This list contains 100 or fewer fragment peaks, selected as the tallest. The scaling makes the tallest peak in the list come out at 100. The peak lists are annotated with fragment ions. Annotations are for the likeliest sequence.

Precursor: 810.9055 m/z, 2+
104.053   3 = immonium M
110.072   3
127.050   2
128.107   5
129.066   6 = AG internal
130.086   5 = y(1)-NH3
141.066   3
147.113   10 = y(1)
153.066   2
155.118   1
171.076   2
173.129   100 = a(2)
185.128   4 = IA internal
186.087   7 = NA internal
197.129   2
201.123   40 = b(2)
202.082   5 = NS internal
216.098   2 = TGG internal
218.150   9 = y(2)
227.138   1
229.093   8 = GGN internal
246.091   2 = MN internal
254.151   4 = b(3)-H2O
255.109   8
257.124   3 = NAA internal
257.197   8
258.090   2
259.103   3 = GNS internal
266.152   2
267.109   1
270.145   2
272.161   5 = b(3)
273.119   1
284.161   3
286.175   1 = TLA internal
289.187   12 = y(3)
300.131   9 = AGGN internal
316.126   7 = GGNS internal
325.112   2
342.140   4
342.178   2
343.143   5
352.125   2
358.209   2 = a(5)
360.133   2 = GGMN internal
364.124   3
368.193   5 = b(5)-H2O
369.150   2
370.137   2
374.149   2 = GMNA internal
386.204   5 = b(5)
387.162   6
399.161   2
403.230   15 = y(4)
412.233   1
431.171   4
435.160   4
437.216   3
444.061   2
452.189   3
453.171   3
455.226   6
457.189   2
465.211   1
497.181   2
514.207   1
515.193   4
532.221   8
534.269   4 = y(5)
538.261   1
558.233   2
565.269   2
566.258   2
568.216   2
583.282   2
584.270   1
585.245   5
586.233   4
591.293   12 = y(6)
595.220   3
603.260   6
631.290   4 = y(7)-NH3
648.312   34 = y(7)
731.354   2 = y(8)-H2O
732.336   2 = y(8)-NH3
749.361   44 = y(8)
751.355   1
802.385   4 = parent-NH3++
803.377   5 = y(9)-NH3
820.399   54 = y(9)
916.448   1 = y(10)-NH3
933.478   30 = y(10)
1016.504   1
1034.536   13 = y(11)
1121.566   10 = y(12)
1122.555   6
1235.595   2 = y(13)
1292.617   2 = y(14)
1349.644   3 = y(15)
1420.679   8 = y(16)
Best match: SIAGGNSTLATGGMNAAK
ID confidence: 0.99
Modifications: none
Chemical formula: C65H113N21O25S
Backbone bonds with an ion: 16 of 17
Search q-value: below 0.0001

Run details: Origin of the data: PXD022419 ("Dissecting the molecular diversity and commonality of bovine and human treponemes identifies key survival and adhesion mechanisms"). Sample conditions: material: cell pellet. Protein digestion was performed with trypsin. The data come from Q Exactive.